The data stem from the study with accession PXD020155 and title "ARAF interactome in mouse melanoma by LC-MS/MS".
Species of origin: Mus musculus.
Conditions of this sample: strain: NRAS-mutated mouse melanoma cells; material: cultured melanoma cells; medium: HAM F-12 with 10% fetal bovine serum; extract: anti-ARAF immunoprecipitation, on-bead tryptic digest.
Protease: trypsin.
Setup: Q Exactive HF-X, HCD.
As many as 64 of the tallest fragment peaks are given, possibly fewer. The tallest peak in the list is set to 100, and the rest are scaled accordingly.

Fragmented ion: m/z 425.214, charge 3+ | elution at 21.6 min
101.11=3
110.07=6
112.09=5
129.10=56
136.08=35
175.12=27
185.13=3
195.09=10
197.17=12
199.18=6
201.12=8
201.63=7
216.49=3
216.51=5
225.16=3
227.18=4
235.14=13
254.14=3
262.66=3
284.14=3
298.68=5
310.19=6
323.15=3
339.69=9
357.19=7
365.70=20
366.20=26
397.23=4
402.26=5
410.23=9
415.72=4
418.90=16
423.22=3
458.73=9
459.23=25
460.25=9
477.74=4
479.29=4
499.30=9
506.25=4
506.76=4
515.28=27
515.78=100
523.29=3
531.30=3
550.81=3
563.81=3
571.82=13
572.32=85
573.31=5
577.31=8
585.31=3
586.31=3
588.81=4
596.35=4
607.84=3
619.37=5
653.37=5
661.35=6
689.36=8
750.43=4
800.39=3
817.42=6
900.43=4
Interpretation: YVGHQTQGLDR [99%]
Formula: C54H84N18O18 | Calculated monoisotopic mass: 1272.6211 Da | Intensity explained: 17% | Observed mass: 1272.620 Da | Order taken from the database: Y1-V2, T6-Q7, G8-D10
Assignments:
175.12: y1
460.25: y4
689.36: y6
817.42: y7
477.74: y8 2+
506.25: y9 2+
800.39: y7-NH3
235.14: a2
110.07: H immonium
112.09: R-NH3 immonium
136.08: Y immonium